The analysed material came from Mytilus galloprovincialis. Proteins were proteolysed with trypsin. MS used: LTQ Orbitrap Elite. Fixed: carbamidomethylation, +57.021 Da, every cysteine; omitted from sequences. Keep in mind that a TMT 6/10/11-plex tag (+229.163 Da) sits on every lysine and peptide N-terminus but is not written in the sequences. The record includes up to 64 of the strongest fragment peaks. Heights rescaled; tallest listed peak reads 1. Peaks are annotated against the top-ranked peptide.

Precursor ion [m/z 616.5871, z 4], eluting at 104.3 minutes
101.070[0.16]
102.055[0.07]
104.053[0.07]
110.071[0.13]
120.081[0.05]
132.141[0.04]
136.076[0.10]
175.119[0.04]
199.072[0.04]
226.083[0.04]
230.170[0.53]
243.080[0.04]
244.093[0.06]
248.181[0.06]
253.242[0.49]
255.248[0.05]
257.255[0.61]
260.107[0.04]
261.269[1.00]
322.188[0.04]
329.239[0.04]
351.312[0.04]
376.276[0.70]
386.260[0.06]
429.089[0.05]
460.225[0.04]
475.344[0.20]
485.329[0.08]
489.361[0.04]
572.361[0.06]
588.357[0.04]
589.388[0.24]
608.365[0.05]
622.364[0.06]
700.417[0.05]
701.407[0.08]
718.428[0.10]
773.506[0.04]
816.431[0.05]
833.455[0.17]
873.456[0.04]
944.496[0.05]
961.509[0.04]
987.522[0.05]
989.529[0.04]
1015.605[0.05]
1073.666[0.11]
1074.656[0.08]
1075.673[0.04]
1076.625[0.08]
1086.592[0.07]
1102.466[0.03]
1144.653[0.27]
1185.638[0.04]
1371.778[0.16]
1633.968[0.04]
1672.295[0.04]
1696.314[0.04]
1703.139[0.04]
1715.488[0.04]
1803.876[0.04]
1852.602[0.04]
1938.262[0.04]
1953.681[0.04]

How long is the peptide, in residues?
Number of residues: 15.

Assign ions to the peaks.
y1 +K at 376.276; y2 +V at 475.344; y3 +N at 589.388; y4 +E at 718.428; y5 +D at 833.455; y6 +Q at 961.509; b5 at 1015.605; b6 +E at 1144.653; b7++ +V at 622.364; b8 +Q at 1371.778; b11++ +MQD at 873.456; y3-NH3 at 572.361; y4-H2O at 700.417; y4-NH3 at 701.407; y5-NH3 at 816.431; y6-NH3 at 944.496; imm Q at 101.070; imm E at 102.055; imm M at 104.053; cleaved tag at 230.170

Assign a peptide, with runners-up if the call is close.
GKWGQEVQMQDENVK [0.99]